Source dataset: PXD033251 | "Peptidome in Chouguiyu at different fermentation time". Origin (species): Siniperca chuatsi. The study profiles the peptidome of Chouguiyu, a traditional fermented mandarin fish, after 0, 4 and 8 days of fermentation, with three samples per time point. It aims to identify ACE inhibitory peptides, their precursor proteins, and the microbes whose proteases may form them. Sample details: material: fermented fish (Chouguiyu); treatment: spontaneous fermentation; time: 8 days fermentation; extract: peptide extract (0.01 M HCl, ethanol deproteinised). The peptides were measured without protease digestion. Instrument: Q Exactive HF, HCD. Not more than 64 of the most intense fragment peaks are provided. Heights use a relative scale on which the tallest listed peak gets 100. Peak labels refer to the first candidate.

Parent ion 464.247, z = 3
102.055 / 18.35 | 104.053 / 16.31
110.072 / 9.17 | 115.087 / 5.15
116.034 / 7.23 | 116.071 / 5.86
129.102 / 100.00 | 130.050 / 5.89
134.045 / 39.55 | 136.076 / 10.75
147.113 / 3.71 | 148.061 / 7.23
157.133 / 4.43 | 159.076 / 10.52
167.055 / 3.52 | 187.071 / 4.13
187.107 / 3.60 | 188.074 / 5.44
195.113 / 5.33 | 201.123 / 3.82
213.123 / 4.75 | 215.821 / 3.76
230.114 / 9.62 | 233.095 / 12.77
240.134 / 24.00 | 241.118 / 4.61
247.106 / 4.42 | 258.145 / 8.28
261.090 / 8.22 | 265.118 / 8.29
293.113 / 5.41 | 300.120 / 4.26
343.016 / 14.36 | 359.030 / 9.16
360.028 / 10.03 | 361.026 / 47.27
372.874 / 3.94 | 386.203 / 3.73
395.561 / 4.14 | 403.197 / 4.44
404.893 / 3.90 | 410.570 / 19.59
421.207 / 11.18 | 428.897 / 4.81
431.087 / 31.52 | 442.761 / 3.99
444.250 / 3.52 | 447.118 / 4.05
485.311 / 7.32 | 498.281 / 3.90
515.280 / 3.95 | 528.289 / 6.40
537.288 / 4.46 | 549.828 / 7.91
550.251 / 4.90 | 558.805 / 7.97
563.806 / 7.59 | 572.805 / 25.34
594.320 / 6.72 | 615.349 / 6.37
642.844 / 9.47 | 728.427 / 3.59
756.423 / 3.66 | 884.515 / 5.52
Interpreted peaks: 134.045 is y1+, 261.090 is b2+, 444.250 is b7++, 537.288 is b9++, 572.805 is b10++, 116.034 is y1-H2O+, 563.806 is b10-H2O++, 233.095 is a2+, 102.055 is E immonium, 104.053 is M immonium
Proposed sequence: MEKKLEKGEAID, 90%
Modified residues: none | Intensity explained: 22% | Backbone bonds with an ion: 5 of 11